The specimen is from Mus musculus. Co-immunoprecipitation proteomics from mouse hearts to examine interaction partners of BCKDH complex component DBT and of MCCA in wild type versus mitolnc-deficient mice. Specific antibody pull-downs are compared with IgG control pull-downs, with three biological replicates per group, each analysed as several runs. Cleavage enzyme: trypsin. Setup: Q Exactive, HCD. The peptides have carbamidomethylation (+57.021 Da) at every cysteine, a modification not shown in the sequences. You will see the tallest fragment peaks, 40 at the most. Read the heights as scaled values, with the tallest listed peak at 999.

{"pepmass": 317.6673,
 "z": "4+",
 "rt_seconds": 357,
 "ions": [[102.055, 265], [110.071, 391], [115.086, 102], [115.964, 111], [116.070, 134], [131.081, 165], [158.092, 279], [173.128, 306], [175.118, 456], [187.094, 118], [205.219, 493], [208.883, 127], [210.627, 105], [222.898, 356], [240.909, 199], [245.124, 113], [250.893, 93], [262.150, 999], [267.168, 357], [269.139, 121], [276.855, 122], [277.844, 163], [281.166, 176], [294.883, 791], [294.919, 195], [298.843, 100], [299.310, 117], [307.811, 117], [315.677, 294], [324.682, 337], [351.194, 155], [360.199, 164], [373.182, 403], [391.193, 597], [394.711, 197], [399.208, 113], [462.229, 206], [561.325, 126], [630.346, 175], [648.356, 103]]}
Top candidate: HRGPLSASAESR [99%]
Modified residues: none | Formula: C51H86N20O18 | From protein: Small ribosomal subunit protein uS9m (Mrps9, Q9D7N3) | Position in protein: 175-186 | Taxon: Mus musculus | Precursor neutral mass: 1266.640 Da | Residues whose order the peaks leave open: H1-L5
Peak labels: E immonium 102.055, H immonium 110.071, y1-NH3 158.092, y1 175.118, y3-H2O++ 187.094, y2-NH3 245.124, y2 262.150, b5++ 281.166, b6-H2O++ 315.677, b6++ 324.682, b7++ 360.199, y3-H2O 373.182, y3 391.193, b8-H2O++ 394.711, y4 462.229, b5 561.325, b6-H2O 630.346, b6 648.356